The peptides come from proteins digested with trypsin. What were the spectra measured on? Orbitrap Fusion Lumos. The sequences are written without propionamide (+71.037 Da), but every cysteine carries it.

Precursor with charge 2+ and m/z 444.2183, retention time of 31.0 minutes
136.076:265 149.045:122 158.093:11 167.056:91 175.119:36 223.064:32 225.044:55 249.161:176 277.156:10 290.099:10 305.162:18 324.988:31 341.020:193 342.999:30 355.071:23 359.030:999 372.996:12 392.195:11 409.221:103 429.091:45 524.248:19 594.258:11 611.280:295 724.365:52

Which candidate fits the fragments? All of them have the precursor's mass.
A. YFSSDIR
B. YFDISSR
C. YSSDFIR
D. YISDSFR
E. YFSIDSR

Option D.

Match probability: 0.99
Interpreted peaks:
175.119  y1
409.221  y3
524.248  y4
611.280  y5
724.365  y6
277.156  b2
158.093  y1-NH3
305.162  y2-NH3
392.195  y3-NH3
594.258  y5-NH3
249.161  a2
290.099  SDS internal
136.076  immonium Y